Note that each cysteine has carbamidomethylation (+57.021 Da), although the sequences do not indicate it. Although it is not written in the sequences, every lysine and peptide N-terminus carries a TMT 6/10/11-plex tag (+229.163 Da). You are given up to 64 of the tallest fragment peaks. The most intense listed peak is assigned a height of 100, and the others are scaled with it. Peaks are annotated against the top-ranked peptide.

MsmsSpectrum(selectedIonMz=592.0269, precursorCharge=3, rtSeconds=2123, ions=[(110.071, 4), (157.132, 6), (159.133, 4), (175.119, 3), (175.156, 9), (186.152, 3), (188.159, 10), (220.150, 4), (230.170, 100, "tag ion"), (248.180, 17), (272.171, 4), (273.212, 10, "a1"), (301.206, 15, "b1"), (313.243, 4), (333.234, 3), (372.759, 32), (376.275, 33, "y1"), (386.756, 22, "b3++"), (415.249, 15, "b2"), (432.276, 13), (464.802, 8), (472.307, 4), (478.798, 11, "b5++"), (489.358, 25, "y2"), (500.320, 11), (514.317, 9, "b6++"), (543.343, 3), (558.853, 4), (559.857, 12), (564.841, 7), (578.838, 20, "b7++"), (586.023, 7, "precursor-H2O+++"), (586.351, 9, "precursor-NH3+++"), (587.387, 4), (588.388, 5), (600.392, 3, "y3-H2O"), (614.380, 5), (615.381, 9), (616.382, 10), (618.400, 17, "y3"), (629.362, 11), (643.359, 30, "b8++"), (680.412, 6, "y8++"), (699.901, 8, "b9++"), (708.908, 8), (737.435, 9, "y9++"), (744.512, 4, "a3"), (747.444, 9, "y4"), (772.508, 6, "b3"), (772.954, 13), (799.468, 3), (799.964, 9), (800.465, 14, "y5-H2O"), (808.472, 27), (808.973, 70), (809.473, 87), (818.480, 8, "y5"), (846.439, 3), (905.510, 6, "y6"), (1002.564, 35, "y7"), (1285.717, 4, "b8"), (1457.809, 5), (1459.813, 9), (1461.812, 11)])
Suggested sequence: ANKPSAEELK [0.99]
Modifications: only the fixed ones | Elemental formula: C70[13C]12H139N16[15N]3O23 | Calculated mass: 1773.0605 Da | Error: -0.9 ppm | Matched intensity: 49% | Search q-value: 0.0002 | Precursor neutral mass: 1773.059 Da

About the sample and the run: Cleavage enzyme: trypsin.